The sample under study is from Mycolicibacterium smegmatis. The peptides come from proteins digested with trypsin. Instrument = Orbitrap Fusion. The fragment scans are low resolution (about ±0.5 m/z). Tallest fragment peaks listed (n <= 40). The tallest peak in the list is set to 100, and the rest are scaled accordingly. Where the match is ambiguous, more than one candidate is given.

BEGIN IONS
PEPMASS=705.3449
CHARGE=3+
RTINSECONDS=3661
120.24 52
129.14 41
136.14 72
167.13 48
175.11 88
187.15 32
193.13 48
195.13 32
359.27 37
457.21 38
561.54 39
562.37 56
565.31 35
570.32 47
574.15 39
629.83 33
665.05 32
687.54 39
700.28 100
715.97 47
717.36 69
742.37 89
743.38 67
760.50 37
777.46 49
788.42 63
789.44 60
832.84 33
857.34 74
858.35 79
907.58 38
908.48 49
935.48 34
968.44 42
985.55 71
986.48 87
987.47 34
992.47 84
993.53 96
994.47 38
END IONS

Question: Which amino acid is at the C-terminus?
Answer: The residue is arginine (R).

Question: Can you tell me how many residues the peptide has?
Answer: It has 19 residues.

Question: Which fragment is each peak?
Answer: y1 +R = 175.11; y6 = 742.37; y7 +D = 857.34; y8 +Q = 985.55; b5 = 457.21; b6 +L = 570.32; b7 +F = 717.36; b7++ = 359.27; b8 +A = 788.42; b9 +F = 935.48; b10 +G = 992.47; b11++ +H = 565.31; b16++ = 832.84; a1 = 129.14; imm F = 120.24; imm Y = 136.14

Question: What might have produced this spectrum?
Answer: RGGGELFAFGHQDGYALYR
Probability correct: 99%
Alternatives: none in contention

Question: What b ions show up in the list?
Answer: b5, b6, b7, b8, b9, b10, b11 and b16.